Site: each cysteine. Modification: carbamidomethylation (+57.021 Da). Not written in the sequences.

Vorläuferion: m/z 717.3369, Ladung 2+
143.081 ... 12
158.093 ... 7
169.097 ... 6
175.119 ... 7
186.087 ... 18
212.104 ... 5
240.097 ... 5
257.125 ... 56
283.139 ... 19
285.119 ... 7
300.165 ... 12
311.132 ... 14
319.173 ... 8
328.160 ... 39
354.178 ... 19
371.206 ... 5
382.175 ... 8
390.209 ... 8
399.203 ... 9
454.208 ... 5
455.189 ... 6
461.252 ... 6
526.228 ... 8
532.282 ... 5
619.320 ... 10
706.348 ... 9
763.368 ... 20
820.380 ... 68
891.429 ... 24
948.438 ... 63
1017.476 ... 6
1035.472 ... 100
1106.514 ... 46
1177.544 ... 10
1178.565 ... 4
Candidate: AANAASGAGGSSAAAGSR
Reliability: 99%
PTMs: none; Elemental formula: C54H92N22O24; Calculated monoisotopic mass: 1432.6655 Da; Precursor mass error: -4.3 ppm; From protein: Protein CDV3 homolog (Cdv3, Q5XIM5); Position in protein: 28-45; Order not fixed by the main ion series: G16-S17
Peak identities:
| m/z | ion |
|---|---|
| 1035.472 | y13 |
| 820.380 | y10 |
| 948.438 | y12 |
| 257.125 | b3 |
| 1106.514 | y14 |
| 328.160 | b4 |
| 891.429 | y11 |
| 763.368 | y9 |
| 186.087 | internal AN |
| 311.132 | b4-NH3 |
| 143.081 | b2 |
| 300.165 | a4 |
| 1177.544 | y15 |
| 619.320 | y7 |
| 399.203 | b5 |
| 706.348 | y8 |
| 319.173 | y3 |
| 390.209 | y4 |
| 382.175 | b5-NH3 |
| 526.228 | b7-NH3 |
| 158.093 | y1-NH3 |
| 175.119 | y1 |
| 461.252 | y5 |
| 1017.476 | y13-H2O |
| 532.282 | y6 |
| 240.097 | b3-NH3 |
| 371.206 | a5 |

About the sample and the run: Sample origin: Rattus norvegicus. Recorded for this sample: material: neonatal cardiomyocyte and sympathetic neuron co-culture cells; treatment: co-culture with sympathetic stellate neurons. The protease here was trypsin. Which instrument? Q Exactive.